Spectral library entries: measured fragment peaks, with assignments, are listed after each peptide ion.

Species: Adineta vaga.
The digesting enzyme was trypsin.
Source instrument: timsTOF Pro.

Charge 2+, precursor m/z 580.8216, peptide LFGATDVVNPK
233.165 Th, 9.5 a2
244.167 Th, 11.9 y2
261.162 Th, 2.4 b2
276.133 Th, 1.8 int(FGA)
313.187 Th, 3.5 int(VVN)
316.146 Th, 2.0
317.156 Th, 1.5
318.182 Th, 7.4 b3
327.129 Th, 2.0
341.183 Th, 6.7 y3-NH3
345.141 Th, 4.6 int(GATD)
358.210 Th, 12.0 y3
359.171 Th, 1.7
359.203 Th, 2.5
369.177 Th, 1.8
406.150 Th, 1.5
416.218 Th, 5.9
423.226 Th, 1.9
426.198 Th, 4.0
428.221 Th, 3.0
440.254 Th, 3.1 y4-NH3
444.208 Th, 5.7
456.193 Th, 3.8
457.277 Th, 10.1 y4
492.214 Th, 3.1
498.265 Th, 1.6
506.767 Th, 1.6
513.233 Th, 1.4
525.264 Th, 6.5
529.270 Th, 3.4
537.265 Th, 1.4
543.279 Th, 9.5
543.298 Th, 2.6
556.346 Th, 18.5 y5
558.254 Th, 1.7
573.263 Th, 2.5
591.282 Th, 3.3
600.289 Th, 1.5
612.303 Th, 3.1
639.305 Th, 6.1
645.340 Th, 1.7
657.320 Th, 5.2
671.376 Th, 22.6 y6
673.367 Th, 2.6
682.361 Th, 1.4
688.293 Th, 1.6
690.350 Th, 1.4
754.411 Th, 3.0 y7-H2O
772.419 Th, 43.4 y7
783.406 Th, 1.9
786.370 Th, 1.7
803.419 Th, 1.4
804.391 Th, 3.7
826.453 Th, 1.9
836.436 Th, 1.5
843.456 Th, 16.5 y8
882.473 Th, 9.9 y9-H2O
883.451 Th, 3.9 y9-NH3
900.445 Th, 2.1 b9-NH3
900.480 Th, 100.0 y9
1029.542 Th, 5.4 y10-H2O
1047.550 Th, 24.3 y10
1058.535 Th, 4.0
1783.822 Th, 2.2
Chance of being right: 0.99

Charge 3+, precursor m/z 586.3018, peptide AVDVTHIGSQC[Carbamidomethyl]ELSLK
246.126 Th, 5.8
286.141 Th, 10.7 b3
302.230 Th, 2.9
347.221 Th, 2.9
453.215 Th, 6.7
460.314 Th, 4.9 y4
503.307 Th, 2.9
507.724 Th, 2.9
511.859 Th, 3.5
525.699 Th, 2.6
538.298 Th, 4.2
551.512 Th, 2.7
555.287 Th, 4.3
556.615 Th, 2.6
564.271 Th, 2.7
566.297 Th, 5.9
570.266 Th, 2.6
570.569 Th, 2.7
571.593 Th, 3.2
580.230 Th, 3.8
581.573 Th, 3.3
581.596 Th, 3.4
583.082 Th, 4.1
594.244 Th, 2.8
598.755 Th, 2.7
604.350 Th, 2.7
618.795 Th, 2.9
622.218 Th, 2.8
623.319 Th, 5.8 b6
628.332 Th, 4.7
636.318 Th, 6.5 y11++
654.817 Th, 9.3
660.311 Th, 3.4
670.327 Th, 2.6
686.850 Th, 18.6 y12++
688.354 Th, 3.1
706.381 Th, 3.7
711.352 Th, 3.1
726.362 Th, 2.9
733.864 Th, 8.3
735.378 Th, 14.2
737.375 Th, 7.2
761.363 Th, 2.8
764.364 Th, 3.5
785.892 Th, 7.0
788.905 Th, 3.9
822.413 Th, 3.6
878.453 Th, 2.7
894.515 Th, 2.8
930.347 Th, 4.3
964.473 Th, 3.9 y8
965.496 Th, 5.1
1013.441 Th, 3.7
1021.496 Th, 7.3 y9
1022.515 Th, 4.4
1134.587 Th, 6.6 y10
1471.755 Th, 17.1 y13
1484.749 Th, 28.6
1586.784 Th, 100.0 y14
1589.794 Th, 17.1
1685.850 Th, 6.5 y15
1738.834 Th, 8.5
1757.861 Th, 24.7
5000.000 Th, 8.3
Chance of being right: 0.99

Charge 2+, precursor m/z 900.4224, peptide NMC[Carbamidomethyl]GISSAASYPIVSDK
349.173 Th, 8.5 y3
406.121 Th, 9.3 b3
446.119 Th, 2.4 b4-NH3
448.241 Th, 8.3 y4
463.144 Th, 11.9 b4
534.270 Th, 3.8
548.234 Th, 16.2 a5
559.204 Th, 2.9 b5-NH3
576.228 Th, 19.0 b5
628.236 Th, 3.5
646.232 Th, 2.6 b6-NH3
658.380 Th, 42.1 y6
663.258 Th, 8.2 b6
715.259 Th, 2.4
730.329 Th, 2.4
732.283 Th, 3.4 b7-H2O
750.292 Th, 3.8 b7
769.373 Th, 3.1 y15-NH3++
786.293 Th, 2.5
793.330 Th, 2.5 a8
803.317 Th, 6.7 b8-H2O
821.328 Th, 6.8 b8
821.443 Th, 15.2 y7
873.351 Th, 3.8
875.344 Th, 2.9 b9-NH3
878.423 Th, 3.9
890.921 Th, 6.7
892.363 Th, 6.0 b9
902.957 Th, 5.4
903.478 Th, 6.5
908.470 Th, 18.8 y8
961.387 Th, 4.6 b10-H2O
979.511 Th, 18.1 y9
1050.547 Th, 17.4 y10
1124.454 Th, 7.0 b11-H2O
1137.580 Th, 16.9 y11
1142.450 Th, 2.6 b11
1143.462 Th, 3.6 b11 13C
1224.612 Th, 36.1 y12
1291.771 Th, 5.5
1311.618 Th, 2.6
1394.717 Th, 9.0 y14
1540.801 Th, 3.1
1554.751 Th, 19.6 y15
1565.840 Th, 5.2
1654.778 Th, 3.0
1695.778 Th, 5.0
1739.816 Th, 2.6
1760.795 Th, 3.0
1767.846 Th, 2.5
1780.796 Th, 5.8
1781.829 Th, 14.2
1783.966 Th, 23.7
1786.798 Th, 4.9
1797.901 Th, 70.7
1798.810 Th, 100.0
1800.855 Th, 90.5
1801.974 Th, 29.2
1806.929 Th, 3.7
2697.691 Th, 22.6
2700.733 Th, 20.2
2700.834 Th, 13.0
2700.956 Th, 2.4
5000.000 Th, 54.6
Chance of being right: 0.99

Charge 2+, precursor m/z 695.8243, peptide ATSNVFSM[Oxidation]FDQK
275.176 Th, 2.9 y2
275.184 Th, 2.9
299.172 Th, 4.2
301.154 Th, 4.1 int(SNV)
356.160 Th, 4.4 b4-H2O
374.172 Th, 2.4 b4
391.186 Th, 2.3
394.175 Th, 2.9
428.214 Th, 6.9
431.190 Th, 3.1
446.244 Th, 5.4
456.208 Th, 2.7 b5-NH3
473.237 Th, 11.1 b5
529.213 Th, 2.8 int(FSM[Oxidation]F)
533.190 Th, 3.9
537.267 Th, 9.5 y4
575.286 Th, 2.8
592.319 Th, 5.1
602.288 Th, 6.9 b6-H2O
620.299 Th, 4.3 b6
640.328 Th, 4.4
644.235 Th, 3.8
645.260 Th, 3.0
646.299 Th, 2.6
662.338 Th, 2.6
665.768 Th, 2.9
674.771 Th, 3.1
684.308 Th, 2.6 y5
687.324 Th, 9.3
697.854 Th, 5.6
704.384 Th, 3.3
707.343 Th, 9.9 b7
737.250 Th, 2.9
754.372 Th, 3.9
764.431 Th, 3.3
771.336 Th, 27.8 y6
775.397 Th, 2.8
776.380 Th, 3.2
806.412 Th, 3.3
854.405 Th, 16.0 y7-CH4SO
860.451 Th, 3.3
888.430 Th, 2.6
890.452 Th, 2.6
910.499 Th, 3.3
918.405 Th, 38.3 y7
1006.527 Th, 3.0
1008.532 Th, 2.4
1017.473 Th, 10.4 y8
1027.456 Th, 3.5
1052.486 Th, 2.4
1096.538 Th, 2.5
1131.516 Th, 5.8 y9
1201.521 Th, 3.1 y10-NH3
1218.553 Th, 12.5 y10
1327.524 Th, 4.1
1371.697 Th, 9.0
1389.710 Th, 100.0
1391.664 Th, 21.8
1738.864 Th, 3.8
1983.887 Th, 3.6
3482.388 Th, 4.0
4861.873 Th, 5.2
4863.361 Th, 4.2
5000.000 Th, 6.6
Chance of being right: 0.99